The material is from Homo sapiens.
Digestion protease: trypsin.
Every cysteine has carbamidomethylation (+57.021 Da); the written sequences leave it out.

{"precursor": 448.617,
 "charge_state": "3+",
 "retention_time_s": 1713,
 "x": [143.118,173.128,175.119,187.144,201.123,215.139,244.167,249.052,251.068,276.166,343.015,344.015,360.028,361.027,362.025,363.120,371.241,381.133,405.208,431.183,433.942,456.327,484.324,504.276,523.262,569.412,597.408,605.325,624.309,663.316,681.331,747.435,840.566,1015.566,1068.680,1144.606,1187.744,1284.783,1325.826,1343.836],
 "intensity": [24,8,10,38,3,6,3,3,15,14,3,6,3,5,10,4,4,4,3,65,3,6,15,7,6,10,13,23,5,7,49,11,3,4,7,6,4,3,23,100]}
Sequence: RTLLIK(+14.02)TVETR, 0.90
Monoisotopic mass: 1342.8296 Da
Share of listed intensity explained: 43%
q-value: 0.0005
Source protein: Vimentin (VIM, P08670)
Annotated peaks: 175.119 (y1), 276.166 (y2), 371.241 (b3), 405.208 (y3), 456.327 (a4), 484.324 (b4), 504.276 (y4), 569.412 (a5), 597.408 (b5), 605.325 (y5), 747.435 (y6), 840.566 (b7), 1068.680 (b9), 1187.744 (y10), 1343.836 (prec)